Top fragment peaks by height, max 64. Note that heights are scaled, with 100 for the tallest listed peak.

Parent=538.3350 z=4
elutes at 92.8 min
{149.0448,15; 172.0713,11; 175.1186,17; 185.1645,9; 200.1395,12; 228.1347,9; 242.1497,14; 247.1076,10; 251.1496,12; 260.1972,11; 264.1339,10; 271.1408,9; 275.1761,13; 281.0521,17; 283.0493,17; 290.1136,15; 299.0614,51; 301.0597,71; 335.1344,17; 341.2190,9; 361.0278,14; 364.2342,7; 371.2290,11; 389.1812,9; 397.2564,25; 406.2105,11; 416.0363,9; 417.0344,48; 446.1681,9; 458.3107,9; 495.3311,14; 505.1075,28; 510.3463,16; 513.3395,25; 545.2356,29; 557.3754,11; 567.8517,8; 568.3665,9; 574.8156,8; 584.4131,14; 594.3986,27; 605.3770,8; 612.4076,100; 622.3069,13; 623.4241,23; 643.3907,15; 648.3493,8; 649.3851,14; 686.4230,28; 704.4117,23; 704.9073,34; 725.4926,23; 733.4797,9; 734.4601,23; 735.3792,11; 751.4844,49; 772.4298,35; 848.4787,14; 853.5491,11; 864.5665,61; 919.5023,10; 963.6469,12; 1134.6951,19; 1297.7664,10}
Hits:
1. KLLGTVIQYGNVIQLLHLK [0.99]
Chemical formula: C101H172N26O25; Theoretical neutral mass: 2149.2987 Da; Source protein: Inositol 1,4,5-trisphosphate-gated calcium channel ITPR1 (ITPR1, Q14643); Species: Homo sapiens; Measured neutral mass: 2149.311 Da; Residues whose order the peaks leave open: K1-T5, G10-V12, L18-K19
What each peak is: GN internal 172.0713 | IQ internal 242.1497 | LH internal 251.1496 | y(2) 260.1972 | GNV internal 271.1408 | YGN internal 335.1344 | VIQ internal 341.2190 | LLH internal 364.2342 | LGTV internal 371.2290 | y(3) 397.2564 | b(5)-H2O 495.3311 | b(5) 513.3395 | y(10)(2+) 567.8517 | a(6) 584.4131 | b(6)-H2O 594.3986 | b(6) 612.4076 | y(5) 623.4241 | y(11)(2+) 649.3851 | y(12)-NH3(2+) 704.9073 | b(7) 725.4926 | y(6)-NH3 734.4601 | y(6) 751.4844 | b(8) 853.5491 | y(7) 864.5665 | y(10) 1134.6951 | y(11) 1297.7664

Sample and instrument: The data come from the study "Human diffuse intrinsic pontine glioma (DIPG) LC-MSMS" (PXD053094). Sample from Homo sapiens. The study examines how H3.3K27M oncohistones drive CREB5/ID1 expression to sustain stem-like states in diffuse intrinsic pontine glioma cells, and how CREB5 cooperates with BRG1. Flag-tag immunoprecipitation coupled with mass spectrometry was used to identify interaction partners of a Flag-tagged bait, compared with an empty-vector control. Recorded for this sample: material: anti-Flag immunoprecipitate from whole-cell lysate; extract: Flag affinity pull-down, SDS-PAGE gel bands. Enzymatic digestion was performed using trypsin. Spectra from Q Exactive HF, fragmentation method HCD.